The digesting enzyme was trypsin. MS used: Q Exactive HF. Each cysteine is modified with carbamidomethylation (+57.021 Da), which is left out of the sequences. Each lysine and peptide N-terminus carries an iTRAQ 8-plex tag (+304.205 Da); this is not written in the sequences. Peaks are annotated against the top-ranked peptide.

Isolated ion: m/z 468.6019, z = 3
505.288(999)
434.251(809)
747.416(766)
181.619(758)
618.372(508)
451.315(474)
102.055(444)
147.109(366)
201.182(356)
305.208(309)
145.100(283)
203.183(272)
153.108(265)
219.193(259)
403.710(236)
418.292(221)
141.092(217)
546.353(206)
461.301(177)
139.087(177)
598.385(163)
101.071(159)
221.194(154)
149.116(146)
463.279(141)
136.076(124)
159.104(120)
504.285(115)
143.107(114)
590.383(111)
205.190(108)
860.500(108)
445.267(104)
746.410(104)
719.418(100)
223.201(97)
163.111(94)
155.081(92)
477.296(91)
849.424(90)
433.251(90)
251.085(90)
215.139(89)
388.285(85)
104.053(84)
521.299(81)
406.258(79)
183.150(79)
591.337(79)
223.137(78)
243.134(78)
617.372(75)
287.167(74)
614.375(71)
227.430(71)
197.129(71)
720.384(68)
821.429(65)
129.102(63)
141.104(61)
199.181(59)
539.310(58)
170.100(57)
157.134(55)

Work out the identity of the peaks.
102.055 → immonium E
406.258 → a1
434.251 → b1
451.315 → y1
477.296 → a2
505.288 → b2
598.385 → y2

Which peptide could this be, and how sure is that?
#1 EAEATFK: 0.90

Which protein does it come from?
Ubiquitin-conjugating enzyme E2Q-like protein 1 (UBE2QL1, A0A452DNT5), residues 136 to 142 (other genes whose proteins hold it: 1).

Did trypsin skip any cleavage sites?
No missed cleavages.